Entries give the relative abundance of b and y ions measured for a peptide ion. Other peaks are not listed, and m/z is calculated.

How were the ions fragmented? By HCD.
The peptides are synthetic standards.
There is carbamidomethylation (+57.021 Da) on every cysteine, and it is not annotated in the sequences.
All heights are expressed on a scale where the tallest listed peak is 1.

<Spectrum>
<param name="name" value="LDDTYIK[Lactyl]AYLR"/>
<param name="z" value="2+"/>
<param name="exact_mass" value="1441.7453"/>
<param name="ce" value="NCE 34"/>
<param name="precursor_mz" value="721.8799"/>
<mzs>175.119 229.118 288.203 344.145 361.713 418.255 445.193 451.266 499.787 522.303 608.256 721.340 722.420 835.504 998.567 1099.615 1214.642 1329.668</mzs>
<intensities>0.25 0.24 0.12 0.18 0.01 0.02 0.10 0.19 0.02 0.45 0.08 0.03 1.00 0.99 0.71 0.30 0.37 0.29</intensities>
<ion>"y1" "b2" "y2" "b3" "y5++" "y6++" "b4" "y3" "y7++" "y4" "b5" "b6" "y5" "y6" "y7" "y8" "y9" "y10"</ion>
</Spectrum>

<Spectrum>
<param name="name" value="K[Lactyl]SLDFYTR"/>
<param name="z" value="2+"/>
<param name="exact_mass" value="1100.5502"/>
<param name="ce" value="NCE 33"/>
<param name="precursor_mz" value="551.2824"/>
<mzs>175.119 276.167 288.155 401.239 439.230 464.227 516.266 586.298 663.335 701.325 814.409 826.398 901.441</mzs>
<intensities>0.14 0.08 0.19 0.09 0.15 0.01 0.05 0.52 0.01 0.49 0.76 0.01 1.00</intensities>
<ion>"y1" "y2" "b2" "b3" "y3" "b7++" "b4" "y4" "b5" "y5" "y6" "b6" "y7"</ion>
</Spectrum>

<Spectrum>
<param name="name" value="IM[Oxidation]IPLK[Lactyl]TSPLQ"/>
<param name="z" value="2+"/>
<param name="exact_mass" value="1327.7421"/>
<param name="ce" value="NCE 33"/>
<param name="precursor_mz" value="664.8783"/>
<mzs>147.076 260.160 261.127 357.213 374.211 392.736 444.245 471.264 584.348 784.464 955.546</mzs>
<intensities>0.97 0.29 0.75 1.00 0.32 0.17 0.26 0.13 0.13 0.15 0.11</intensities>
<ion>"y1" "y2" "b2" "y3" "b3" "b6++" "y4" "b4" "b5" "b6" "y8"</ion>
</Spectrum>

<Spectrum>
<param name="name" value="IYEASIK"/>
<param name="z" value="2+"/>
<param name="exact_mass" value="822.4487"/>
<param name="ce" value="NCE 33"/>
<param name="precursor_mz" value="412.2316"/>
<mzs>147.113 260.197 277.155 347.229 418.266 547.309 564.266 710.372</mzs>
<intensities>0.46 0.26 0.10 0.47 0.45 0.66 0.02 1.00</intensities>
<ion>"y1" "y2" "b2" "y3" "y4" "y5" "b5" "y6"</ion>
</Spectrum>

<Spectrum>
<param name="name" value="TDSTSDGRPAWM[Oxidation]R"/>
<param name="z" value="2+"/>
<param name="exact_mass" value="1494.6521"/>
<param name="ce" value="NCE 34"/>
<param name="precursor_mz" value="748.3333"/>
<mzs>175.119 217.082 304.114 445.227 607.221 640.296 676.324 820.343 1174.512</mzs>
<intensities>0.48 0.21 0.11 1.00 0.07 0.73 0.17 0.25 0.15</intensities>
<ion>"y1" "b2" "b3" "y7++" "b6" "y11++" "y5" "b8" "b11"</ion>
</Spectrum>

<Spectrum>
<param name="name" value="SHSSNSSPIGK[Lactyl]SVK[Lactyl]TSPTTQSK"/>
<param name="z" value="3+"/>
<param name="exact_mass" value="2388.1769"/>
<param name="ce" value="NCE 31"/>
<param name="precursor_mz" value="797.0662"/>
<mzs>147.113 225.098 234.145 312.130 331.179 344.138 362.203 392.665 399.162 425.219 463.251 477.717 513.205 525.277 564.299 577.775 600.237 618.328 661.352 670.826 687.269 746.896 748.384 821.408 849.431 851.965 897.406 954.428 1049.547 1148.616 1154.544 1235.648 1241.576 1340.644 1435.764 1492.785 1605.869</mzs>
<intensities>0.25 0.23 0.18 0.01 0.05 0.08 0.08 0.02 0.03 0.01 0.20 0.01 0.13 0.16 0.04 0.19 0.09 0.01 0.67 0.03 0.30 0.01 0.61 0.02 1.00 0.15 0.19 0.11 0.58 0.19 0.20 0.24 0.09 0.04 0.01 0.05 0.02</intensities>
<ion>"y1" "b2" "y2" "b3" "y6++" "b7++" "y3" "b8++" "b4" "y8++" "y4" "b10++" "b5" "y9++" "y5" "b11++" "b6" "y11++" "y6" "b13++" "b7" "y13++" "y7" "b15++" "y8" "y15++" "b9" "b10" "y9" "y10" "b11" "y11" "b12" "b13" "y12" "y13" "y14"</ion>
</Spectrum>

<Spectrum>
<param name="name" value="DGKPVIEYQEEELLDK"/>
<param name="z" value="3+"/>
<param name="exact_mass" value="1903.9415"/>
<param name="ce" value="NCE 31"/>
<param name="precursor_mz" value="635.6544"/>
<mzs>147.113 173.056 262.140 301.151 309.179 370.203 375.224 398.203 488.308 497.272 583.782 610.356 617.350 739.398 746.393 875.436 902.462 1003.494 1166.558</mzs>
<intensities>0.17 0.02 0.17 0.06 0.07 0.01 0.15 0.01 0.07 0.20 0.12 0.13 1.00 0.35 0.12 0.28 0.01 0.11 0.18</intensities>
<ion>"y1" "b2" "y2" "b3" "y5++" "b7++" "y3" "b4" "y4" "b5" "y9++" "b6" "y5" "b7" "y6" "y7" "b8" "y8" "y9"</ion>
</Spectrum>

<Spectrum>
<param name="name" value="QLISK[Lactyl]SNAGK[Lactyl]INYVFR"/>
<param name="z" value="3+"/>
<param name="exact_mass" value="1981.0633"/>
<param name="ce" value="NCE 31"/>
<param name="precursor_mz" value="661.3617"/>
<mzs>175.119 242.150 322.187 355.234 421.256 457.751 486.261 506.285 584.319 586.320 642.382 698.362 729.414 770.910 781.415 811.446 814.426 843.457 904.483 914.494 927.510 971.516 1011.562 1068.584 1139.621 1171.632 1253.664 1340.696</mzs>
<intensities>0.49 1.00 0.56 0.14 0.35 0.09 0.02 0.02 0.32 0.09 0.10 0.96 0.05 0.20 0.15 0.66 0.20 0.05 0.03 0.37 0.13 0.13 0.18 0.30 0.06 0.01 0.02 0.01</intensities>
<ion>"y1" "b2" "y2" "b3" "y3" "b8++" "b9++" "y7++" "y4" "b10++" "b5" "y5" "b6" "y12++" "b13++" "y6" "y13++" "b7" "b15++" "b8" "y15++" "b9" "y7" "y8" "y9" "b10" "y10" "y11"</ion>
</Spectrum>